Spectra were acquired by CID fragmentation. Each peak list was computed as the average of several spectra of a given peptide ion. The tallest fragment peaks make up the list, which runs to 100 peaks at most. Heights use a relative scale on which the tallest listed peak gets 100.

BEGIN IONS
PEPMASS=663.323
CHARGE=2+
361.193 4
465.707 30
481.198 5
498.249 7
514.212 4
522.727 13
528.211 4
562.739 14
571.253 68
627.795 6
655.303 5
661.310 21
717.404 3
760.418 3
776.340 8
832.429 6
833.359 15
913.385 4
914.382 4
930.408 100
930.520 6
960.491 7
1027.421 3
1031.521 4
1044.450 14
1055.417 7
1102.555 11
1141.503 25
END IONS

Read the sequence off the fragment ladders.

The precursor at m/z 663.323 with charge 2+ has a neutral mass of 1324.631 Da.

Series: y; read from: C-terminus; start: water plus a proton (19.018):
y2 361.193: +342.175 = possibly R + W
y3 498.249: +137.056 = H
y4 661.310: +163.061 = Y
y5 776.340: +115.030 = D
y6 833.359: +57.019 = G
y7 930.408: +97.049 = P
y8 1044.450: +114.042 = N
y9 1141.503: +97.053 = P
MH+ - last y ion: 184.14 = possibly A + L/I

From these steps alone: [gap 184.14]PNPGDYH[gap 342.175].

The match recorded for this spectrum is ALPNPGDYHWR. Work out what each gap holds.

184.14: AL, 184.121 by calculation
342.175: WR, 342.180 by calculation
Whole peptide: calculated 1324.631 Da, measured 1324.631.

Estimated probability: 99%
Peak annotations:
mz,ion
361.193,y2 +WR
498.249,y3 +H
661.310,y4 +Y
776.340,y5 +D
833.359,y6 +G
930.408,y7 +P
465.707,y7²⁺
1044.450,y8 +N
522.727,y8²⁺
1141.503,y9 +P
571.253,y9²⁺
627.795,y10²⁺ +L
913.385,y7-NH3
1027.421,y8-NH3
514.212,y8-NH3²⁺
562.739,y9-NH3²⁺
481.198,int(PNPGD)
914.382,y7-NH3+i